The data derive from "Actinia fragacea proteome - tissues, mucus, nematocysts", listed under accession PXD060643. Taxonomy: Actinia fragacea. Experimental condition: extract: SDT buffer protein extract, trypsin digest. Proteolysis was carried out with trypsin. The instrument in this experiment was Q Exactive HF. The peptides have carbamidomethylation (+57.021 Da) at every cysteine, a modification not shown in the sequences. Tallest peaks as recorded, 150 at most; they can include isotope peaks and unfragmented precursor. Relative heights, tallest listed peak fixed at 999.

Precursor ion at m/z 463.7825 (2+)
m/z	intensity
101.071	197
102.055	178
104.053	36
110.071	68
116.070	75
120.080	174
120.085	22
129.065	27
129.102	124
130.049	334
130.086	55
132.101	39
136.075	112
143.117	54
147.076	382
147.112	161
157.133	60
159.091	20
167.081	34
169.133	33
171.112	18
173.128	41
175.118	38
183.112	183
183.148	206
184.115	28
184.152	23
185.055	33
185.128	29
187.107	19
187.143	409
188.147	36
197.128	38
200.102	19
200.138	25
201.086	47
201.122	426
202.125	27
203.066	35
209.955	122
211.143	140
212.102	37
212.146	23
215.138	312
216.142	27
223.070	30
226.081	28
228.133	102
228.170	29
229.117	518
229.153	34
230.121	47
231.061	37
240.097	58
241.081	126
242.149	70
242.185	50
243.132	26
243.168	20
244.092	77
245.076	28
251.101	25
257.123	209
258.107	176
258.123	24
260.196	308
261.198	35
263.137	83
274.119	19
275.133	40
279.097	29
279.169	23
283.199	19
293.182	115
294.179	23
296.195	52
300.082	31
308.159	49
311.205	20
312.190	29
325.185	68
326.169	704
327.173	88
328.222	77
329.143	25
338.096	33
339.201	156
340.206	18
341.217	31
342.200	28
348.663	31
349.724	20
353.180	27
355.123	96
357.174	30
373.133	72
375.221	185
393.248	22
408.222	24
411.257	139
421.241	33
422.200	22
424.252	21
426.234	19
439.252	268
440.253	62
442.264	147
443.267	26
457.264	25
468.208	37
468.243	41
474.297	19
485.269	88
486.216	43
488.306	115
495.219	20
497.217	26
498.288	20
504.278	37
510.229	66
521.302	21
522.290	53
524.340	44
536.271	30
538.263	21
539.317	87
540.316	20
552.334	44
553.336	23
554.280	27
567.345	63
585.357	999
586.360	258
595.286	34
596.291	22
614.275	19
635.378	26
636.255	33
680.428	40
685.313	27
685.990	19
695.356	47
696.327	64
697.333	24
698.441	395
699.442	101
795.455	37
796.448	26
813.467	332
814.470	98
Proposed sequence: LDLPLDLK (very high)
Modified residues: none
Calculated monoisotopic mass: 925.5484 Da
Precursor error: +2.2 ppm
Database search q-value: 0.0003
Protein match: RIB43A-like with coiled-coils protein 2 (LOC116306652, A0A6P8IYK8)
Measured neutral mass: 925.550 Da
Residues whose order the peaks leave open: none
Fragment annotation: 129.102 y1-H2O | 130.086 y1-NH3 | 147.112 y1 | 201.122 a2 | 202.125 a2 M+1 | 229.117 b2 | 230.121 b2 M+1 | 242.185 y2-H2O | 243.168 y2-NH3 | 260.196 y2 | 261.198 y2 M+1 | 293.182 y5^2+ | 326.169 internal DLP | 327.173 internal DLP M+1 | 342.200 b3 | 349.724 y6^2+ | 375.221 y3 | 411.257 a4 | 421.241 b4-H2O | 439.252 b4 | 440.253 b4 M+1 | 488.306 y4 | 524.340 a5 | 552.334 b5 | 553.336 b5 M+1 | 567.345 y5-H2O | 585.357 y5 | 586.360 y5 M+1 | 680.428 y6-H2O | 698.441 y6 | 699.442 y6 M+1 | 795.455 y7-H2O | 796.448 y7-NH3 | 813.467 y7 | 814.470 y7 M+1